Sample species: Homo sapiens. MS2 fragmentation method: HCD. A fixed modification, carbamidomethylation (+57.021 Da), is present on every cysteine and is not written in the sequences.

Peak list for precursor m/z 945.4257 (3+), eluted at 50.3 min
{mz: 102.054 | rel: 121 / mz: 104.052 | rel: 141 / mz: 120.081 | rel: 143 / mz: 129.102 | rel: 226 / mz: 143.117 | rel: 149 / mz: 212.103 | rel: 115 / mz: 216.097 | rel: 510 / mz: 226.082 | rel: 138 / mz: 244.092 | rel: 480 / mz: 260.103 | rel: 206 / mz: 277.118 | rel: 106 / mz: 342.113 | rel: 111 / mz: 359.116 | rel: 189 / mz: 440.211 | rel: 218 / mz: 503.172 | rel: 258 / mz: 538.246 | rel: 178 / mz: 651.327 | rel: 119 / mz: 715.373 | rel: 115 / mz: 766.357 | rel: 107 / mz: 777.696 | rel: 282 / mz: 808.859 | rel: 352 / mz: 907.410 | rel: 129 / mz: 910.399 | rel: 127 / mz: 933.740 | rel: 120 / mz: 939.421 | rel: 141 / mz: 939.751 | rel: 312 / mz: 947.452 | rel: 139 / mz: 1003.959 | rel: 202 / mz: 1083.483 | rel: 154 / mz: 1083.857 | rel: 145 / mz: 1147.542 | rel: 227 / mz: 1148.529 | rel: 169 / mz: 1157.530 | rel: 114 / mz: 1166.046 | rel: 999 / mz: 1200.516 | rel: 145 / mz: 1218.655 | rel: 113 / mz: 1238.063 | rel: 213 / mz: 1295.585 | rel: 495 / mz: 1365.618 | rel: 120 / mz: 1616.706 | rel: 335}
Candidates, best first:
* NEDGSPNLDFKPEDQPHFDIKDEF isolated at M+1: good
Calculated mass: 2832.2515 Da | Share of listed intensity explained: 75% | Source protein: Neudesin (NENF, Q9UMX5) | Location: 149-172 | Protein's organism: Homo sapiens | Measured neutral mass: 2833.255 Da (M+1 peak) | Order not shown by the fragments: N1-E2, G4-S5, P6-L8, D9-K11, P12-Q15, P16-F18, K21-F24
Labelled peaks:
{mz: 102.054 | rel: 121 | id: imm. E / mz: 104.052 | rel: 141 | id: unknown / mz: 120.081 | rel: 143 | id: imm. F / mz: 129.102 | rel: 226 | id: unknown / mz: 143.117 | rel: 149 | id: unknown / mz: 212.103 | rel: 115 | id: int(PN) / mz: 216.097 | rel: 510 | id: a2 / mz: 226.082 | rel: 138 | id: b2-H2O / mz: 244.092 | rel: 480 | id: b2 / mz: 260.103 | rel: 206 | id: unknown / mz: 277.118 | rel: 106 | id: y2-H2O / mz: 342.113 | rel: 111 | id: unknown / mz: 359.116 | rel: 189 | id: b3 / mz: 440.211 | rel: 218 | id: int(PNLD) / mz: 503.172 | rel: 258 | id: b5 / mz: 538.246 | rel: 178 | id: y4 / mz: 651.327 | rel: 119 | id: y5 / mz: 715.373 | rel: 115 | id: int(PNLDFK) / mz: 766.357 | rel: 107 | id: y6 / mz: 777.696 | rel: 282 | id: unknown / mz: 808.859 | rel: 352 | id: y13++ / mz: 907.410 | rel: 129 | id: unknown / mz: 910.399 | rel: 127 | id: unknown / mz: 933.740 | rel: 120 | id: unknown / mz: 939.421 | rel: 141 | id: p-NH3+++ / mz: 939.751 | rel: 312 | id: p-NH3+++ isotope / mz: 947.452 | rel: 139 | id: unknown / mz: 1003.959 | rel: 202 | id: y16++ / mz: 1083.483 | rel: 154 | id: unknown / mz: 1083.857 | rel: 145 | id: unknown / mz: 1147.542 | rel: 227 | id: y9 / mz: 1148.529 | rel: 169 | id: b20++ / mz: 1157.530 | rel: 114 | id: y19-NH3++ / mz: 1166.046 | rel: 999 | id: y19++ / mz: 1200.516 | rel: 145 | id: b11-NH3 / mz: 1218.655 | rel: 113 | id: unknown / mz: 1238.063 | rel: 213 | id: y21++ / mz: 1295.585 | rel: 495 | id: y22++ / mz: 1365.618 | rel: 120 | id: unknown / mz: 1616.706 | rel: 335 | id: y13}